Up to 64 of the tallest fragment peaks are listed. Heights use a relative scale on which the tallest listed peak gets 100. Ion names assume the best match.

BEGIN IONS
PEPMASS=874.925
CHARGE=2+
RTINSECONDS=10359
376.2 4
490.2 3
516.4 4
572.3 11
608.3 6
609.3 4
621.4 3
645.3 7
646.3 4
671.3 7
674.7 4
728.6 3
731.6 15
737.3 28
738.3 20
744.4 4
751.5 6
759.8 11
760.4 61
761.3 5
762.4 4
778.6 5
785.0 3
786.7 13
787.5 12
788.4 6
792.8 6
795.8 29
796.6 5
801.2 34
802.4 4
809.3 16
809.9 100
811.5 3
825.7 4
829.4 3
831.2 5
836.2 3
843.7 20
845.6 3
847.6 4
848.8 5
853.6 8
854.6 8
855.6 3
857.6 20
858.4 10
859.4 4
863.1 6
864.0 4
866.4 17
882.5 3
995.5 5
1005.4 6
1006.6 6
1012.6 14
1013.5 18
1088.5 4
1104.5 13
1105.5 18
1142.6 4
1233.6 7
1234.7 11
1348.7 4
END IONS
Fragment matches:
516.4 → y(5)+
645.3 → y(6)+ +E
744.4 → y(7)+ +V
858.4 → y(8)+ +N
1012.6 → y(10)+ +PG
608.3 → b(3)+ +[TMT6plex]-AFC[Carbamidomethyl]
737.3 → b(4)+ +E
1005.4 → b(7)+ +PGN
1104.5 → b(8)+ +V
1233.6 → b(9)+ +E
995.5 → y(10)-NH3+
646.3 → y(6)+ isotope
859.4 → y(8)+ isotope
Candidates:
1) [TMT6plex]-AFC[Carbamidomethyl]EPGNVENNGVL | 90%
Modified residues: a TMT 6/10/11-plex tag on the N-terminus and carbamidomethylation on C3; Formula: C72[13C]4H118N19[15N]O25S; Calculated monoisotopic mass: 1747.8402 Da; Intensity explained: 16%; Bond coverage: 6 of 13; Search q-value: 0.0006; Measured neutral mass: 1747.835 Da; Residues whose order the peaks leave open: A1-C3, P5-G6, N10-L14

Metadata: The biological material was derived from Rattus norvegicus. Experimental condition: strain: Han Wistar (RjHan:WI); time: 12 weeks on diet; diet: CDAA and CSAA animals mixed in one TMT plex. Protease for the digest: trypsin. Instrument = Orbitrap Fusion Lumos; fragmentation = CID. Low-resolution MS/MS; allow 0.5 m/z on fragment masses.